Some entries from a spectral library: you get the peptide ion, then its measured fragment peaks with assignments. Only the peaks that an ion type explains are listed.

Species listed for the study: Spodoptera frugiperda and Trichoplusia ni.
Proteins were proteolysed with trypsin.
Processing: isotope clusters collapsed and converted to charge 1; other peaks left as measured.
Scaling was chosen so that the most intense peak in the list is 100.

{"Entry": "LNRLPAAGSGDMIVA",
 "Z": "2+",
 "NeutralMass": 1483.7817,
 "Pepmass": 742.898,
 "peaks": [[1296.6682, 14, "b13+"], [1268.6733, 20, "a13+"], [1183.5935, 50, "b12+"], [1052.5500, 100, "b11+"], [880.4921, 4, "b9+"], [793.4632, 3, "b8+"], [736.4515, 3, "b7+"], [665.4042, 3, "b6+"], [497.3239, 3, "b4+"], [440.7538, 4, "b9++"], [317.1092, 2, "internal GSGD"], [213.1591, 4, "internal IV"], [189.1231, 9, "y2+"], [185.1656, 5, "internal IV-CO"]]}
Confidence: firm

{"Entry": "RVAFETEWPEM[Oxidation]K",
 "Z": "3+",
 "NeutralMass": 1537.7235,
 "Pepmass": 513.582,
 "peaks": [[1019.4949, 11, "b8+"], [1001.4784, 2, "b8-H2O+"], [991.5043, 5, "a8+"], [936.4150, 5, "y7+"], [872.4171, 4, "y7-CH4SO+"], [833.4166, 94, "b7+"], [815.4059, 22, "b7-H2O+"], [805.4214, 31, "a7+"], [771.3716, 4, "y6-CH4SO+"], [706.3234, 40, "y5+"], [704.3740, 25, "b6+"], [689.2966, 11, "y5-NH3+"], [686.3630, 37, "b6-H2O+"], [676.3804, 7, "a6+"], [642.3260, 16, "y5-CH4SO+"], [603.3260, 47, "b5+"], [575.3312, 11, "a5+"], [520.2440, 100, "y4+"], [502.2343, 4, "y4-H2O+"], [474.2832, 35, "b4+"], [456.2459, 34, "y4-CH4SO+"], [446.2872, 9, "a4+"], [423.1913, 5, "y3+"], [413.1828, 2, "internal EWP"], [405.1808, 5, "y3-H2O+"], [374.1381, 10, "internal PEM[Oxidation]"], [327.2143, 13, "b3+"], [294.1484, 20, "y2+"], [231.0977, 4, "internal ET"], [230.1502, 7, "y2-CH4SO+"], [227.1029, 5, "internal PE"], [213.0875, 3, "internal ET-H2O"], [203.1029, 3, "internal ET-CO"], [159.0919, 61, "W immonium"], [147.1131, 2, "y1+"], [129.1026, 2, "y1-H2O+"], [120.0810, 5, "b2-NH3++"]]}
Confidence: firm

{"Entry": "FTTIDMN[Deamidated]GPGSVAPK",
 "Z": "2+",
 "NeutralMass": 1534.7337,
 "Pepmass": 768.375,
 "peaks": [[1287.6282, 37, "y13+"], [1186.5935, 16, "y12+"], [1073.4928, 100, "y11+"], [1055.4905, 4, "y11-H2O+"], [958.4651, 35, "y10+"], [827.4277, 37, "y9+"], [712.3999, 67, "y8+"], [655.3821, 18, "y7+"], [501.3031, 4, "y5+"], [414.2727, 3, "y4+"], [350.1712, 4, "b3+"], [332.1607, 50, "b3-H2O+"], [330.1655, 5, "internal TID"], [315.2022, 27, "y3+"], [249.1239, 16, "b2+"], [244.1665, 30, "y2+"], [231.1131, 30, "b2-H2O+"], [226.1541, 4, "y2-H2O+"], [221.1286, 20, "a2+"], [215.1397, 9, "internal TI"], [197.1276, 3, "internal TI-H2O"], [187.1445, 23, "internal TI-CO"], [169.0974, 4, "internal AP"], [147.1128, 3, "y1+"], [129.1026, 4, "y1-H2O+"], [120.0811, 17, "F immonium"]]}
Confidence: firm

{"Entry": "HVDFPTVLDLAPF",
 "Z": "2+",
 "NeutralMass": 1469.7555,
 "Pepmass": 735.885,
 "peaks": [[1208.6389, 18, "b11+"], [1180.6285, 3, "a11+"], [1137.6031, 11, "b10+"], [1024.5074, 39, "b9+"], [796.4029, 15, "b7+"], [697.3323, 9, "b6+"], [679.3208, 3, "b6-H2O+"], [499.2302, 13, "b4+"], [389.6984, 3, "b7-H2O++"], [352.1613, 2, "b3+"], [334.1762, 2, "y3+"], [263.1390, 100, "y2+"], [237.1344, 7, "b2+"], [169.0967, 3, "internal AP"], [120.0806, 9, "F immonium"]]}
Confidence: firm

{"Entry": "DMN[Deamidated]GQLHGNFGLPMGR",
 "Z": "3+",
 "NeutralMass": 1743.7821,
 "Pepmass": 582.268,
 "peaks": [[1481.7030, 17, "y14-NH3+"], [1383.7015, 40, "y13+"], [1198.6248, 15, "y11+"], [1172.4913, 15, "b11+"], [1155.4634, 5, "b11-NH3+"], [1085.5299, 39, "y10+"], [948.4766, 67, "y9+"], [777.4116, 14, "y7+"], [749.8670, 42, "y14++"], [630.3434, 26, "y6+"], [573.3196, 5, "y5+"], [543.2653, 20, "y10++"], [460.2341, 100, "y4+"], [443.2090, 5, "y4-NH3+"], [363.1825, 6, "y3+"], [362.1020, 4, "b3+"], [301.1144, 16, "internal N[Deamidated]GQ"], [247.0751, 6, "b2+"], [232.1401, 4, "y2+"], [230.6206, 20, "y4++"], [219.0801, 78, "a2+"], [186.0878, 3, "internal GQ"], [175.1200, 5, "y1+"], [120.0806, 12, "F immonium"]]}
Confidence: firm